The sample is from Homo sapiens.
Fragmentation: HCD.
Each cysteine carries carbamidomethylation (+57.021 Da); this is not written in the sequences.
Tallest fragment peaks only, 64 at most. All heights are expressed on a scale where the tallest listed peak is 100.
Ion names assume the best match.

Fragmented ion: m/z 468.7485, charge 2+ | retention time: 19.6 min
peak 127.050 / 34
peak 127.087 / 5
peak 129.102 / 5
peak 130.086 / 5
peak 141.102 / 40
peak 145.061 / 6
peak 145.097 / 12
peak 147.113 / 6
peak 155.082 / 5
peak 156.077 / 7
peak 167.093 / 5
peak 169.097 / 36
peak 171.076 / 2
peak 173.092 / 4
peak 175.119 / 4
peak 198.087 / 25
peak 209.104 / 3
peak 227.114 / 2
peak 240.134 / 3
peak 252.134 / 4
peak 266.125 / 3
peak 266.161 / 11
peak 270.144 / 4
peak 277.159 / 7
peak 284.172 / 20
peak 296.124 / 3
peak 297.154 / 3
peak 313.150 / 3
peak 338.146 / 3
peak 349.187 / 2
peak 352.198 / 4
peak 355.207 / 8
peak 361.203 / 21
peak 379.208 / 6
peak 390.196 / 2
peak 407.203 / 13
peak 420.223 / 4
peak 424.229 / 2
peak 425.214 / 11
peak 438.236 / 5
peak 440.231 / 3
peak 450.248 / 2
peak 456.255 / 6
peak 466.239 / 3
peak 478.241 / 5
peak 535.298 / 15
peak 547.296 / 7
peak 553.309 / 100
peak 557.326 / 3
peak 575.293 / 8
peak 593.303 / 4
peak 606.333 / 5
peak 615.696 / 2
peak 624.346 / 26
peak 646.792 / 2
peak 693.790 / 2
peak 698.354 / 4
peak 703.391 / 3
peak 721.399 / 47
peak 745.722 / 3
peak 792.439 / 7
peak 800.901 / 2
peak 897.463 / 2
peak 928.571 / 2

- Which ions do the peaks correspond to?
    147.113 y1 +K
  284.172 y2 +H
  355.207 y3 +A
  456.255 y4 +T
  553.309 y5 +P
  277.159 y5++
  624.346 y6 +A
  721.399 y7 +P
  361.203 y7++
  792.439 y8 +A
  145.061 b1 +(+43.01)-T
  313.150 b3 +AP
  129.102 y1-H2O
  130.086 y1-NH3
  266.161 y2-H2O
  535.298 y5-H2O
  606.333 y6-H2O
  703.391 y7-H2O
  352.198 y7-H2O++
  198.087 b2-H2O
  141.102 internal AP-CO
  145.097 internal TA-CO
  155.082 internal TA-H2O
  169.097 internal AP
  173.092 internal TA
  209.104 internal AH
  240.134 internal APA
  252.134 internal APT-H2O
  270.144 internal APT
  407.203 internal PTAH
  438.236 internal PAPTA
  575.293 internal PAPTAH

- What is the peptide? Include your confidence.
  - (+43.01)-TAPAPTAHK	very high, 99%

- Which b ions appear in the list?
  b1 and b3.

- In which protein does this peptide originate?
  Histone H1.10 (H1-10, Q92522), residues 135 to 143.

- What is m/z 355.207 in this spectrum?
  m/z 355.207: y3, the last 3 residues (AHK), charge 1+.

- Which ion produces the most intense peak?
  The ion observed at m/z 553.309 is y5. It represents the last 5 residues (PTAHK), charge 1+.